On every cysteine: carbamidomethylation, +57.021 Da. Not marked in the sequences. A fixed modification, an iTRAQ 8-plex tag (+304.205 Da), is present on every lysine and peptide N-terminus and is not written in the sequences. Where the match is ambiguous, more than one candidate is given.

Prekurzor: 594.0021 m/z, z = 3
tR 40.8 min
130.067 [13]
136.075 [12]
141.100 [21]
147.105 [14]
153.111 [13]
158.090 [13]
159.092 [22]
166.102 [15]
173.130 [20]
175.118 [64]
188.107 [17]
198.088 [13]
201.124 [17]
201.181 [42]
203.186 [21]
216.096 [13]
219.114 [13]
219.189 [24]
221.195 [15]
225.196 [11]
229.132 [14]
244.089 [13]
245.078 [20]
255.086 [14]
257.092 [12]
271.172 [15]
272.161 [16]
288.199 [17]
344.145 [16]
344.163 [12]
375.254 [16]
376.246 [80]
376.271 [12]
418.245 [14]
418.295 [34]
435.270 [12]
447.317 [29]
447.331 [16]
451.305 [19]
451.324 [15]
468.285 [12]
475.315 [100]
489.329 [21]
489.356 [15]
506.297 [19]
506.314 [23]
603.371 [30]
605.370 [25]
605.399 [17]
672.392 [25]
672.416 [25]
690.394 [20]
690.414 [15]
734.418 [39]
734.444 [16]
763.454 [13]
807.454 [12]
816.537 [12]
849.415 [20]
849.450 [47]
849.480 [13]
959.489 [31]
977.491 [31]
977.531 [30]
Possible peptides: {"LALVDFGSQEAVAR": 0.50}
Fragment annotation:
| m/z | ion |
|---|---|
| 175.12 | y1 |
| 418.30 | b1 |
| 489.33 | b2 |
| 229.13 | y2-NH3 |
| 158.09 | y1-NH3 |

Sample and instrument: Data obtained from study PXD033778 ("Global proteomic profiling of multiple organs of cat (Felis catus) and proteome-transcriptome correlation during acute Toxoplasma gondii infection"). The sample analysed here came from Felis catus. Recorded for this sample: time: 7 days post-infection. The peptides result from digestion with trypsin. The spectra were recorded on TripleTOF 5600.